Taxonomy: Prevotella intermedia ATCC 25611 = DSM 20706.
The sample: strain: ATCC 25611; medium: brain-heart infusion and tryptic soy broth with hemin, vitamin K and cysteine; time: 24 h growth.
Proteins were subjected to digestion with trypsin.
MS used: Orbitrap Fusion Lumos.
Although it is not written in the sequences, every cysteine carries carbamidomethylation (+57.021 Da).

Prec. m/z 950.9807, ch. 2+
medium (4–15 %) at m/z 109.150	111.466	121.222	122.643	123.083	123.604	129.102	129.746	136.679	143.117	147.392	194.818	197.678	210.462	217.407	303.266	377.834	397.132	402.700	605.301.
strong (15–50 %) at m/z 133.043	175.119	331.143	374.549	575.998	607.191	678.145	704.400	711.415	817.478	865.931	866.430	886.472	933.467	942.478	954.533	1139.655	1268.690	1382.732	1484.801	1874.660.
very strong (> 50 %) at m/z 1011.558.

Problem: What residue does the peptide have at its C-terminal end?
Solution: R, arginine.

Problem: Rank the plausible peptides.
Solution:
- GLCSTNEKGHLTTVVER | 99%

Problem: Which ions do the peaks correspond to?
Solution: 133.043 (immonium C(cam)); 143.117 (a2); 175.119 (y1); 331.143 (b3); 704.400 (y6); 817.478 (y7); 865.931 (y15²⁺); 866.430 (y15²⁺ 13C); 942.478 (precursor-NH3²⁺); 954.533 (y8); 1011.558 (y9); 1139.655 (y10); 1268.690 (y11); 1382.732 (y12)

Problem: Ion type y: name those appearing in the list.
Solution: y1, y6, y7, y8, y9, y10, y11, y12 and y15.

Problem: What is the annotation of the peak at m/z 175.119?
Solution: The ion y1 gives the peak at m/z 175.119; it corresponds to the last residue (R), charge 1+.